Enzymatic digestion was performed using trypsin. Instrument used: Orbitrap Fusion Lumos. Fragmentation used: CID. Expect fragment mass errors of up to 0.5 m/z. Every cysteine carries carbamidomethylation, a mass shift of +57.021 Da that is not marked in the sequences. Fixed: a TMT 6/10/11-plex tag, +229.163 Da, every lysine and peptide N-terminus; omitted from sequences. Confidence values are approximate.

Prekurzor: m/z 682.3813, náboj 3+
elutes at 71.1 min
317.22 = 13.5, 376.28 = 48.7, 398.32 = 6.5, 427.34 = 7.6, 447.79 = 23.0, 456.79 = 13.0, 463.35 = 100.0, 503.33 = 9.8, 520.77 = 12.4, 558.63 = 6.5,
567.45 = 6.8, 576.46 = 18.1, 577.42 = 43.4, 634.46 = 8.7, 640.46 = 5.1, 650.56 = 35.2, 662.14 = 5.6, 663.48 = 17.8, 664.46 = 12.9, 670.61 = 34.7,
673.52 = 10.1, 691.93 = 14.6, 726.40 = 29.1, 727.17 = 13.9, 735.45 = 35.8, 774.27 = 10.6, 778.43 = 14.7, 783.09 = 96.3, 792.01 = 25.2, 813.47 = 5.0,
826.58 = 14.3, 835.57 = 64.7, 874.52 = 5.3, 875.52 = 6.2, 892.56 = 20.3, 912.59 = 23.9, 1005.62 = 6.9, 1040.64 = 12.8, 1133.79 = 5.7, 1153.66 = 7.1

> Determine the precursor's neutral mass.
The value is 2044.122 Da, the product of (m/z − 1.00728) and 3.

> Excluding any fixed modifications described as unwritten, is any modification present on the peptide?
No reportable modification.

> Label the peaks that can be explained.
376.28 (y1), 463.35 (y2), 576.46 (y3), 663.48 (y4), 778.43 (y5), 892.56 (y6), 1005.62 (y7), 503.33 (y7 2+), 1133.79 (y8), 567.45 (y8 2+), 317.22 (b1), 726.40 (b5), 813.47 (b6), 912.59 (b7), 456.79 (b7 2+), 1040.64 (b8), 520.77 (b8 2+), 1153.66 (b9), 577.42 (b9 2+), 634.46 (b10 2+), 691.93 (b11 2+), 735.45 (b12 2+), 792.01 (b13 2+), 835.57 (b14 2+), 874.52 (y6-H2O), 875.52 (y6-NH3), 447.79 (b7-H2O 2+), 783.09 (b13-H2O 2+), 826.58 (b14-H2O 2+)

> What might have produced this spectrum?
SPPSQSVQLNDSLSK (0.99)